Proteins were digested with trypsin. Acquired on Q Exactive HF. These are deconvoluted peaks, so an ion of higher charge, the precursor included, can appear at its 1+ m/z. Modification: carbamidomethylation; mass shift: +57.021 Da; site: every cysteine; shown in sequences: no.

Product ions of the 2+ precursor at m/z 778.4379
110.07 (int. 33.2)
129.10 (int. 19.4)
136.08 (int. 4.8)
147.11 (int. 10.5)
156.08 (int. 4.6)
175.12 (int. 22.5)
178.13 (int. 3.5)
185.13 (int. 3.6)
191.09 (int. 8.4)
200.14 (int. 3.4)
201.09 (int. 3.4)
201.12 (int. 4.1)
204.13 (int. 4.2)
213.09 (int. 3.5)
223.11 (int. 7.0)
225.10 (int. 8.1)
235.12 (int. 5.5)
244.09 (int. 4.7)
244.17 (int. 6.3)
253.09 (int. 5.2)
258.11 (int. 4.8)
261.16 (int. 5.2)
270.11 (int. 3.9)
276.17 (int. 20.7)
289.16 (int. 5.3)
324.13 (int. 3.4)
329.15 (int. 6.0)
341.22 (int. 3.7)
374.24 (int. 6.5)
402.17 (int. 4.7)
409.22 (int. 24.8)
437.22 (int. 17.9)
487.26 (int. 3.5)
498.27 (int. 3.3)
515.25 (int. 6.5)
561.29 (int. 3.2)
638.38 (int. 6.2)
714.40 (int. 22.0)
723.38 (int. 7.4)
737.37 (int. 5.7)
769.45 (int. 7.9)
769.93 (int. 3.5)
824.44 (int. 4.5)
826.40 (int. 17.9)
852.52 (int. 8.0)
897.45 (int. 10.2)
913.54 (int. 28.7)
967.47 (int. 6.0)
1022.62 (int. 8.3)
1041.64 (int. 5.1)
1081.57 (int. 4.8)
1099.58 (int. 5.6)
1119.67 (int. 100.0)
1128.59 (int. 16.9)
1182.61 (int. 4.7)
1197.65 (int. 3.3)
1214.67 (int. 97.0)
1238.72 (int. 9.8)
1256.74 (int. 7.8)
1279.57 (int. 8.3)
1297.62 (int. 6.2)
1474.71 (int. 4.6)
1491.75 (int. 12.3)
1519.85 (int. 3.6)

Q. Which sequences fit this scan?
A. LADHPGLTLHLVGGR (near certain)

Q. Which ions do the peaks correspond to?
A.
175.12  y_1
289.16  y_3
638.38  y_6
852.52  y_8
1022.62  y_10
1119.67  y_11
1256.74  y_12
185.13  b_2
437.22  b_4
1238.72  y_12-H2O
409.22  a_4
769.45  precursor-H2O++
769.93  precursor-NH3++
324.13  int. ADH
110.07  immonium H

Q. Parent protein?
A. Lactose phosphotransferase system repressor (srlR2, A0ABY3Z6T2), residues 133 to 147.

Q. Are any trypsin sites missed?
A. None were missed.